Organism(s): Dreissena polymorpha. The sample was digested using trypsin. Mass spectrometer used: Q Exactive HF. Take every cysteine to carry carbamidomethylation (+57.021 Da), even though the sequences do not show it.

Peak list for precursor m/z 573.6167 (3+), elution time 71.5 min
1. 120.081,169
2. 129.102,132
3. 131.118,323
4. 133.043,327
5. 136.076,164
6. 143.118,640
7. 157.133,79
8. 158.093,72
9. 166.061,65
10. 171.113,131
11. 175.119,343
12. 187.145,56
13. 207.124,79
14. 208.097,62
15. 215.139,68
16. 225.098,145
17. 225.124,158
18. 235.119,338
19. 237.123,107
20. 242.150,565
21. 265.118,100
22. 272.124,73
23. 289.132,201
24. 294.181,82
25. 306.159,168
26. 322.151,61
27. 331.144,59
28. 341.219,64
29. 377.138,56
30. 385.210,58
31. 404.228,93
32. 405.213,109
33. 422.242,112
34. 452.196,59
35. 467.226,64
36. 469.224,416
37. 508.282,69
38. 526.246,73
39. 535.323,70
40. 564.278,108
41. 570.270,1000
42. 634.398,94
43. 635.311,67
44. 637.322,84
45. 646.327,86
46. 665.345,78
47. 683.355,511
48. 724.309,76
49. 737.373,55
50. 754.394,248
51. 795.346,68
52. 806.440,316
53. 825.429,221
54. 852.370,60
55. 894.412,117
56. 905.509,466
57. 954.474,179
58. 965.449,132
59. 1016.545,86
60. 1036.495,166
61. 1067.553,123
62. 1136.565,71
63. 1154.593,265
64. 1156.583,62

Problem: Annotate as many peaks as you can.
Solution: {"175.119": "y1", "306.159": "y2", "469.224": "y3", "235.119": "y3^2+", "570.270": "y4", "683.355": "y5", "754.394": "y6", "825.429": "y7", "954.474": "y8", "1067.553": "y9", "1154.593": "y10", "646.327": "y11^2+", "171.113": "b2", "331.144": "b3", "894.412": "b8", "965.449": "b9", "1036.495": "b10", "158.093": "y1-NH3", "289.132": "y2-NH3", "452.196": "y3-NH3", "665.345": "y5-H2O", "737.373": "y6-NH3", "1136.565": "y10-H2O", "637.322": "y11-H2O^2+", "143.118": "a2", "187.145": "int(LT-CO)", "215.139": "int(LT)", "225.098": "int(HS)", "237.123": "int(TY-CO)", "265.118": "int(TY)", "272.124": "int(EAA)", "322.151": "int(PHS)", "385.210": "int(IEAA)", "467.226": "int(HSIE)", "564.278": "int(PHSIE)", "635.311": "int(PHSIEA)", "133.043": "imm. C(cam)", "136.076": "imm. Y"}

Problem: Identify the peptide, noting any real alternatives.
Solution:
  GLCPHSIEAALTYMR (99%)

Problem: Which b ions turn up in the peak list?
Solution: b2, b3, b8, b9 and b10.